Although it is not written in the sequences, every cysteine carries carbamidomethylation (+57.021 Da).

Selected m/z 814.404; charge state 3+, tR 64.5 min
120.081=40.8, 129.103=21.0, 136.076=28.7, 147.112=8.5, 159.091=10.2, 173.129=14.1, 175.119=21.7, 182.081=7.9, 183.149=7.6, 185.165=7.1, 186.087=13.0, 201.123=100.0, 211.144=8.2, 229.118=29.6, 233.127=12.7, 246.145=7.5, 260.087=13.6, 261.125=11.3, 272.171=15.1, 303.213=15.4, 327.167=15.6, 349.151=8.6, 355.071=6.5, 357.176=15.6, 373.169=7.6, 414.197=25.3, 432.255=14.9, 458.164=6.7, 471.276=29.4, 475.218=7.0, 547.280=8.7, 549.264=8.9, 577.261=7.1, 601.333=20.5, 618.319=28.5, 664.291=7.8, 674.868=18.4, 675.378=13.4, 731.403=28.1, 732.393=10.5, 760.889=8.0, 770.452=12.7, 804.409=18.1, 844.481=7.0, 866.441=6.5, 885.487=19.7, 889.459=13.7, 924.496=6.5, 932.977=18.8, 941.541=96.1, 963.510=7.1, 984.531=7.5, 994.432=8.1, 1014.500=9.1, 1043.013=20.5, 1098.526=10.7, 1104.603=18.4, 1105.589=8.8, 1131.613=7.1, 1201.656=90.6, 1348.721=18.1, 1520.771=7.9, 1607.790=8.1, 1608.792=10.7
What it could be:
- DIQGYSGLSGDFPYPIIADEKR [near certain, 99%]
Modifications: none
Formula: C110H165N27O36
Calculated mass: 2440.1911 Da
Neutral mass: 2440.190 Da
Peak assignments: 175.119 y1 | 303.213 y2 | 432.255 y3 | 547.280 y4 | 618.319 y5 | 731.403 y6 | 844.481 y7 | 941.541 y8 | 471.276 y8²⁺ | 1104.603 y9 | 1201.656 y10 | 601.333 y10²⁺ | 1348.721 y11 | 674.868 y11²⁺ | 1520.771 y13 | 760.889 y13²⁺ | 1607.790 y14 | 804.409 y14²⁺ | 889.459 y16²⁺ | 932.977 y17²⁺ | 1014.500 y18²⁺ | 1043.013 y19²⁺ | 229.118 b2 | 357.176 b3 | 414.197 b4 | 577.261 b5 | 664.291 b6 | 1098.526 y20-NH3²⁺ | 201.123 a2 | 549.264 a5 | 183.149 int PI-CO | 186.087 int QG | 211.144 int PI | 233.127 int PY-CO | 260.087 int SGD | 261.125 int PY | 349.151 int QGY | 373.169 int DEK | 120.081 F immonium | 136.076 Y immonium | 1608.792 y14 13C

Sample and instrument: The peptides come from proteins digested with trypsin. Fragmentation mode: HCD.